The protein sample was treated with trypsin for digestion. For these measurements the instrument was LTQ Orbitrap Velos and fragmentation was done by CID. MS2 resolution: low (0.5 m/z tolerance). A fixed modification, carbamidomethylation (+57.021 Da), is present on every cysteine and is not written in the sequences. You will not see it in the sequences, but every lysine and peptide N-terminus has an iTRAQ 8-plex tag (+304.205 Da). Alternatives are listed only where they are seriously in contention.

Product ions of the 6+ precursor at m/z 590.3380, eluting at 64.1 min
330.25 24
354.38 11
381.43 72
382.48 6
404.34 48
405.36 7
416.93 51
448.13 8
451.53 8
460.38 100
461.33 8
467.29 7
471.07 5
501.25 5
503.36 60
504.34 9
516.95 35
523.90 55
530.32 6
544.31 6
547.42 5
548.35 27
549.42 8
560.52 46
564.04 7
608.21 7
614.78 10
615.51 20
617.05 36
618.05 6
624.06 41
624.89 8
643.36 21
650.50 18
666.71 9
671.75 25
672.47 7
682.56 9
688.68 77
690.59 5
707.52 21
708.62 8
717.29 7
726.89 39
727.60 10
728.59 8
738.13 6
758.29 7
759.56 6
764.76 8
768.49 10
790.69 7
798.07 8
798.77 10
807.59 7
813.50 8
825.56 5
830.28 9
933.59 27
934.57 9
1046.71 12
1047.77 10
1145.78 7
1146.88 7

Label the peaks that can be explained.
- 354.38: b4++
- 381.43: y4++
- 404.34: b1
- 405.36: b1 M+1
- 416.93: y5++
- 460.38: y6++
- 503.36: b2
- 504.34: b2 M+1
- 516.95: y7++
- 523.90: b7++
- 530.32: y2-H2O
- 548.35: y2
- 549.42: y2 M+1
- 560.52: y8++
- 617.05: y9++
- 624.06: b9++
- 650.50: b3
- 666.71: y10++
- 688.68: y16+++
- 707.52: b4
- 708.62: b4 M+1
- 726.89: y17+++
- 764.76: y18+++
- 790.69: y12++
- 933.59: b6
- 934.57: b6 M+1
- 1046.71: b7
- 1145.78: b8

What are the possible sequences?
VVFGPELVTLDPEEQFTVLSLSAGRPK (99%)

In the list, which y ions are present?
y2, y4, y5, y6, y7, y8, y9, y10, y12, y16, y17 and y18.